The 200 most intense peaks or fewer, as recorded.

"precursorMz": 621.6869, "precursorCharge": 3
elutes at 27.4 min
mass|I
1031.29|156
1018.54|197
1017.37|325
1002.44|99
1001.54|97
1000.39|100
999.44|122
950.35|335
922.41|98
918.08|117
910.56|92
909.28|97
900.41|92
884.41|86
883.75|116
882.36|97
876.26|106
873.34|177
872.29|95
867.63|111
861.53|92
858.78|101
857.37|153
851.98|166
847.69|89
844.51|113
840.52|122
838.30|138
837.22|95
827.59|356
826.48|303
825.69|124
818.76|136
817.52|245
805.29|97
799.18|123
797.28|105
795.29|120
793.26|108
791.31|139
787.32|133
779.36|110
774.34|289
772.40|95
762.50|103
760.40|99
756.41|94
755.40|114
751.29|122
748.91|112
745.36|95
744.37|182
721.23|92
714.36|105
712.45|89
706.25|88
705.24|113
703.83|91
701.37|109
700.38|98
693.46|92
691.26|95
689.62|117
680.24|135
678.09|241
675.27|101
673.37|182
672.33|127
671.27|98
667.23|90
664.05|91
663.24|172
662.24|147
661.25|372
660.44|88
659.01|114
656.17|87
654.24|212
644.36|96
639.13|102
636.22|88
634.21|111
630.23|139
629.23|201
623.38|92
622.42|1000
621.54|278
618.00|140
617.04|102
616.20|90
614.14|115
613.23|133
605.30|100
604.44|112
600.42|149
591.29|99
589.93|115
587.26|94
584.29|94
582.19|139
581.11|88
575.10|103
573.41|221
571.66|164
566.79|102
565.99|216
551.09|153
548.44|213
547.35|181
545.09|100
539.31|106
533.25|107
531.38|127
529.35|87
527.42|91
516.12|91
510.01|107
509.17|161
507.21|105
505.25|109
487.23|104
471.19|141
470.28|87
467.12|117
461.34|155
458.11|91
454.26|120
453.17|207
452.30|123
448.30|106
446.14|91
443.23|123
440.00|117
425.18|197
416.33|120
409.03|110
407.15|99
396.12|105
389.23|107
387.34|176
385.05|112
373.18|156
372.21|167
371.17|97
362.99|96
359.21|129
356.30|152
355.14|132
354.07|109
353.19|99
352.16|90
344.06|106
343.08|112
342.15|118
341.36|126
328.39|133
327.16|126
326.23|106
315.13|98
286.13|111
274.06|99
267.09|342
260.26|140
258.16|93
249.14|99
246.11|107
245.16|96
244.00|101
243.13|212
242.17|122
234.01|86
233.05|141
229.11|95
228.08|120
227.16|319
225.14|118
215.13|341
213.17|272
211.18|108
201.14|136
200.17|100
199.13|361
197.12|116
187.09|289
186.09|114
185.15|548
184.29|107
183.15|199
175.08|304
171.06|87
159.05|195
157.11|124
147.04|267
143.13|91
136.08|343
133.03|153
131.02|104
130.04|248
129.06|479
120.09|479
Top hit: LVAAATHSLVEAAQNLVR (prob. 0.95)
Bonds covered: 8 of 17
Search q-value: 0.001
Source protein: Rhea, isoform B (rhea, Q9VSL8)
Location: 2406-2423
Stretches of unproven order: L1-V2, A5-V10, E11-A12, Q14-N15
Fragment annotation:
175.08  y1
185.15  a2
213.17  b2
274.06  y2
355.14  b4
387.34  y3
618.00  b13²⁺
629.23  y5
700.38  y6
900.41  y8

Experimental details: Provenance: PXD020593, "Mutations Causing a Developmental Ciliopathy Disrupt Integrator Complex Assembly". Organisms in this study: Drosophila melanogaster and Homo sapiens. Conditions of this sample: strain: S2. Digestion was done with trypsin. Measurements were performed with Orbitrap Fusion as the instrument. MS2 resolution: low (0.5 m/z tolerance).